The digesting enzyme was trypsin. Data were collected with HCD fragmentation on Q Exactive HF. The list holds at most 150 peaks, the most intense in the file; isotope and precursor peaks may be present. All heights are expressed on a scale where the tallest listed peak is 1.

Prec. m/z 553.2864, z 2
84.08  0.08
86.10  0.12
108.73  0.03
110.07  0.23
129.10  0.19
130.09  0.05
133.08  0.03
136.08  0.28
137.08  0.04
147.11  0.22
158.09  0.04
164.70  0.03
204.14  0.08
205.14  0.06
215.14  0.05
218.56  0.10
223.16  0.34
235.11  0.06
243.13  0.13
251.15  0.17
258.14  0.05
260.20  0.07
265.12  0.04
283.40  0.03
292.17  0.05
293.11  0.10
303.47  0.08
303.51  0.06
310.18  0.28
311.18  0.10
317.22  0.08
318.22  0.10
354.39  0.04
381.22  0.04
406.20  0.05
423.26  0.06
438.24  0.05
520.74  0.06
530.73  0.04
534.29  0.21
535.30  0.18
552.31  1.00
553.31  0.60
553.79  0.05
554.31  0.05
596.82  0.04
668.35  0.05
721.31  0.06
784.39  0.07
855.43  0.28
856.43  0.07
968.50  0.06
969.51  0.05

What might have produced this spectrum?
1. HIAASSTYQK (confident, 99%)

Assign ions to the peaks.
immonium K-NH3 84.08
immonium L/I 86.10
immonium H 110.07
y1-H2O 129.10
y1-NH3 130.09
immonium Y 136.08
immonium Y M+1 137.08
y1 147.11
a2 223.16
b2 251.15
y2-NH3 258.14
internal TY 265.12
y3 438.24
b7 668.35
y7 784.39
y8 855.43
y8 M+1 856.43
y9 968.50
y9 M+1 969.51

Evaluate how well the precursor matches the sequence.
The computed m/z is 553.2855; the error is therefore +1.7 ppm.

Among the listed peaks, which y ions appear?
y1, y3, y7, y8 and y9.

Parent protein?
Misexpression suppressor of ras 6, isoform B (MESR6, M9PI97), residues 142 to 151.